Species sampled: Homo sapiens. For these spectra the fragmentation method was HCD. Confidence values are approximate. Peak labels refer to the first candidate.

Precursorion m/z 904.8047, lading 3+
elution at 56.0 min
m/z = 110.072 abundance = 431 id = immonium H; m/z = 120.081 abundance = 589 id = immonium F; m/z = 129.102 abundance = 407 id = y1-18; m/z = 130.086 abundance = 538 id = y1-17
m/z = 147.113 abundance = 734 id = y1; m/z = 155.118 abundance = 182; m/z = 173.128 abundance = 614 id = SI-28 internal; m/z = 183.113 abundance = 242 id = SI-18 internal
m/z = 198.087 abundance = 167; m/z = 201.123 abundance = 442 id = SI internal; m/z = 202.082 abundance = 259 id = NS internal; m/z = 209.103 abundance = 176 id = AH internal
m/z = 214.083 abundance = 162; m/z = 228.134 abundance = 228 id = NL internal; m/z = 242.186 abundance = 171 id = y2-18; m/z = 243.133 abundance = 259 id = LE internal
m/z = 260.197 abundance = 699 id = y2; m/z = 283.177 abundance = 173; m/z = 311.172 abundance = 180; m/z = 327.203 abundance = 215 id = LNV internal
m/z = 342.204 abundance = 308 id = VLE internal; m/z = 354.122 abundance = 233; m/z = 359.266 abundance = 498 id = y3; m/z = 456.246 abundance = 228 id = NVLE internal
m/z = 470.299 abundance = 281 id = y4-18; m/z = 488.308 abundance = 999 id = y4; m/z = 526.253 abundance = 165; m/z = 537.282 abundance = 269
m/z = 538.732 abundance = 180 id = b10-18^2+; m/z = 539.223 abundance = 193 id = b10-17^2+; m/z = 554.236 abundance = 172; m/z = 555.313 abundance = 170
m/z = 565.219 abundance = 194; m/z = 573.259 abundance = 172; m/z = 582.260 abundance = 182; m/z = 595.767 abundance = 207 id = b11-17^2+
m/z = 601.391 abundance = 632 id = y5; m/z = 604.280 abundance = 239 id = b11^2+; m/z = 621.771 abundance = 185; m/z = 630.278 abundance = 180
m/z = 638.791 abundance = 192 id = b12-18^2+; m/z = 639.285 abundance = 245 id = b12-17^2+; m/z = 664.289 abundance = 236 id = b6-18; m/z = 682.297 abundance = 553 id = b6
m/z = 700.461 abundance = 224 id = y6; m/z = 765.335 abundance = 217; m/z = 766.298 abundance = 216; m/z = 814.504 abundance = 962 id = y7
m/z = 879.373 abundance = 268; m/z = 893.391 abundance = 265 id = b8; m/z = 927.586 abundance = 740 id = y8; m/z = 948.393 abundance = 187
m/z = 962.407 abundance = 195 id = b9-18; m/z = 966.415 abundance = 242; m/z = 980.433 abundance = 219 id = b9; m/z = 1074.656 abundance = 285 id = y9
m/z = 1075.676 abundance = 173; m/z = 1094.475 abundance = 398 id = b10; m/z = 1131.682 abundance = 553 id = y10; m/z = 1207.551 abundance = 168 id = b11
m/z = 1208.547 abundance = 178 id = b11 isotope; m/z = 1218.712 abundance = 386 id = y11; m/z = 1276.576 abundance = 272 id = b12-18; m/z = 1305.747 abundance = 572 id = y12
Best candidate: (+42.01)-ASIAHC(+57.02)PNSNLSLSSGFLNVLEVLK (0.99)
Elemental formula: C119H194N32O38S
Error: -1.1 ppm
Intensity explained: 80%
Cleavages seen: 17 of 24
Protein: Guanine deaminase (GDA, Q9Y2T3)
Residues: 296-320
Protein's organism: Homo sapiens
Measured neutral mass: 2711.392 Da